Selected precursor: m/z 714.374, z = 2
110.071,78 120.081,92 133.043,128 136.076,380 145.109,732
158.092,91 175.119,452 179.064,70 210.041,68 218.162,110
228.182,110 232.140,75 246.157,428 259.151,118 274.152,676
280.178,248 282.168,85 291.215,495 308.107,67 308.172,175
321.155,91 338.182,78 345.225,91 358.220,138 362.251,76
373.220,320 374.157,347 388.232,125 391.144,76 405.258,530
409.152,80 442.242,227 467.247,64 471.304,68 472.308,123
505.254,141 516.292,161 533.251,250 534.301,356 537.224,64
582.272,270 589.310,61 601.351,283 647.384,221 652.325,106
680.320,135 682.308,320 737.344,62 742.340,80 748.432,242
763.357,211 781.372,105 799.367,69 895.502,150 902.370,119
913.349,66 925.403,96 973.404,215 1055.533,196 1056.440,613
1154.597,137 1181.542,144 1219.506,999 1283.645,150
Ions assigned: 291.215: y1 +K[+144.1021] | 405.258: y2 +N | 534.301: y3 +E | 647.384: y4 +I | 748.432: y5 +T | 895.502: y6 +F | 1055.533: y7 +C[+57.0215] | 1154.597: y8 +V | 274.152: b1 +[+144.1021]-E | 373.220: b2 +V | 533.251: b3 +C[+57.0215] | 680.320: b4 +F | 781.372: b5 +T | 388.232: y2-NH3 | 516.292: y3-H2O | 763.357: b5-H2O | 246.157: a1 | 345.225: a2 | 505.254: a3 | 652.325: a4 | 391.144: internal C[+57.0215]FT-H2O | 409.152: internal C[+57.0215]FT | 120.081: imm(F) | 133.043: imm(C(cam)) | 145.109: tag ion
Proposed peptides:
#1 [+144.1021]-EVC[+57.0215]FTIENK[+144.1021] (99%)
Modified residues: an iTRAQ 4-plex tag on the N-terminus, carbamidomethylation on C3 and an iTRAQ 4-plex tag on K9
Formula: C57[13C]6H102N14[15N]2O19S
Calculated monoisotopic mass: 1426.7370 Da
Matched intensity: 47%
Bonds covered: 8 of 8
Protein match: Staphylococcal nuclease domain-containing protein 1 (Snd1, Q78PY7)
Protein positions: 94-102
Stretches of unproven order: none

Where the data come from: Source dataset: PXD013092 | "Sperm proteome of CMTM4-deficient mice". Source species: Mus musculus. Proteolytic enzyme: trypsin. Instrument = Q Exactive.